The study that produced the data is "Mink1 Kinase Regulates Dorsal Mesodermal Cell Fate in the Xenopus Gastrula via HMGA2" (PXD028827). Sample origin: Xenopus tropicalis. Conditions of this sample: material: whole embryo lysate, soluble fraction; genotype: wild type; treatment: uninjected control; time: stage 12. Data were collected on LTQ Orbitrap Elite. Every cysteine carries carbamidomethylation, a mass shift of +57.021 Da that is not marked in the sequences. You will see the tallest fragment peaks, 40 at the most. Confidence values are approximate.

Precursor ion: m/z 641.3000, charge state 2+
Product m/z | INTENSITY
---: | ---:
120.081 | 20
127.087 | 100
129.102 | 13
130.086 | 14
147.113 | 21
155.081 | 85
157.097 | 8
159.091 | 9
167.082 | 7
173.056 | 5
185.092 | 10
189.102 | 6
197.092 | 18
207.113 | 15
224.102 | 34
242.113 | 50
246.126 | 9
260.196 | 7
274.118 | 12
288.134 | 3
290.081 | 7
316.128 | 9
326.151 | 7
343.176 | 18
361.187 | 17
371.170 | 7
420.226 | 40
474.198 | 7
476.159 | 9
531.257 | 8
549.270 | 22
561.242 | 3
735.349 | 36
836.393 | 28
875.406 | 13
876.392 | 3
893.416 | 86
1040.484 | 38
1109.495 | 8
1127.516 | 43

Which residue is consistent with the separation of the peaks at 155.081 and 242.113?
Peak-to-peak difference 87.032; matches serine (S), residue mass 87.032.

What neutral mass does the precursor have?
1280.585 Da, from (m/z − 1.00728) × 2.

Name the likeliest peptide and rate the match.
- GPSFGTWECIK - 99%

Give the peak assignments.
y1 147.113; y2 260.196; y3 420.226; y4 549.270; y5 735.349; y6 836.393; y7 893.416; y8 1040.484; y9 1127.516; b2 155.081; b3 242.113; y1-H2O 129.102; y1-NH3 130.086; y4-H2O 531.257; y7-H2O 875.406; y7-NH3 876.392; b3-H2O 224.102; b4-H2O 371.170; a2 127.087; int. PS-CO 157.097; int. PS-H2O 167.082; int. PS 185.092; int. CI-CO 246.126; int. CI 274.118; int. TW 288.134; int. EC 290.081; int. WE 316.128; int. GTWE 474.198; int. WEC 476.159; Imm-F 120.081; Imm-W 159.091